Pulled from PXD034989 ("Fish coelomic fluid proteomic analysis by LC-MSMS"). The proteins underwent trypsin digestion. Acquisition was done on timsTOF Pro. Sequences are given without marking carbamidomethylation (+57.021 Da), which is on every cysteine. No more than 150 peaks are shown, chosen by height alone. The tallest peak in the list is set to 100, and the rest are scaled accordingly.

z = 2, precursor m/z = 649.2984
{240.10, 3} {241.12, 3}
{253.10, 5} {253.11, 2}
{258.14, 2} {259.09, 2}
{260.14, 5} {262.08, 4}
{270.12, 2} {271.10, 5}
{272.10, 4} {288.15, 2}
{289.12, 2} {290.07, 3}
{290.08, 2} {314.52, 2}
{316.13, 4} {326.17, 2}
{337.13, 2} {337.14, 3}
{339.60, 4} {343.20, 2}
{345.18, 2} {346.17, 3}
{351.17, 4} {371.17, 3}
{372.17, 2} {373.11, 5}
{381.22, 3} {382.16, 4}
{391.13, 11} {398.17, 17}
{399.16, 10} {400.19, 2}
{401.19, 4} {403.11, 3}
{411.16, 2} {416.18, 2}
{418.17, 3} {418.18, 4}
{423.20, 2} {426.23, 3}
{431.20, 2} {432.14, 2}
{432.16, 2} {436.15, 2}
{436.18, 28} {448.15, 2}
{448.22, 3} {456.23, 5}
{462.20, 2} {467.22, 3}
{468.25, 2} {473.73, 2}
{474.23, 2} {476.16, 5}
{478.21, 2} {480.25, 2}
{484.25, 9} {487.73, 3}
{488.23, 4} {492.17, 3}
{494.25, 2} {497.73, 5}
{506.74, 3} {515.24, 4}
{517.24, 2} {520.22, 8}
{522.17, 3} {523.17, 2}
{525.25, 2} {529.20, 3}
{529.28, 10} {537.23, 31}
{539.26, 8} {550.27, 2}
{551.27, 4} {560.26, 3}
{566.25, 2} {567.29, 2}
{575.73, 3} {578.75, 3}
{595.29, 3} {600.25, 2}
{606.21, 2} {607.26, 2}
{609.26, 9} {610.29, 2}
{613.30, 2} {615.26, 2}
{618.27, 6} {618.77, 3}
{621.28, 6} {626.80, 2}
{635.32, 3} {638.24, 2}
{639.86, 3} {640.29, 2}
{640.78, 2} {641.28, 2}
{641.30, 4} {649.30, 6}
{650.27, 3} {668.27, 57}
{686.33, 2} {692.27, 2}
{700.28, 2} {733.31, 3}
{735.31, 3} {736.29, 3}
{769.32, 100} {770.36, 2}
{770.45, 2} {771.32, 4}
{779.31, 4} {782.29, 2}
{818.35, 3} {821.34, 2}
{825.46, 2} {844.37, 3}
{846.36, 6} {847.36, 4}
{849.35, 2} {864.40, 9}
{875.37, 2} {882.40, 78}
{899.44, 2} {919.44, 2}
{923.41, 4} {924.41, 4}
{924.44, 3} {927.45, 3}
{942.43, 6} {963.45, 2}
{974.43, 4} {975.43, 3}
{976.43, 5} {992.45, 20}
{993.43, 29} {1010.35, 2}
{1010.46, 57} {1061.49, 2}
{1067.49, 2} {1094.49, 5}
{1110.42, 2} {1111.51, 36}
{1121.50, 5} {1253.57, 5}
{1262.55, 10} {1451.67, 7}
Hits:
  WTQLTMTCEK (99%)
Mods: only the fixed ones; Elemental formula: C55H88N14O18S2; Mass error: -1.5 ppm; Matched intensity: 55%; Cleavages seen: 7 of 9; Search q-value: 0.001
Annotated peaks:
  258.14 y2-18
  260.14 a2
  262.08 int(TC)
  270.12 b2-18
  290.08 int(CE)
  391.13 int(TCE)
  399.16 b3-17
  418.17 y3-18
  436.18 y3
  522.17 int(MTCE)
  529.28 b4
  537.23 y4
  613.30 b5-17
  640.29 parent-18(2+)
  640.78 parent-17(2+)
  641.28 parent-17(2+) isotope
  649.30 parent(2+)
  668.27 y5
  769.32 y6
  864.40 y7-18
  882.40 y7
  992.45 y8-18
  993.43 y8-17
  1010.46 y8
  1094.49 y9-17
  1111.51 y9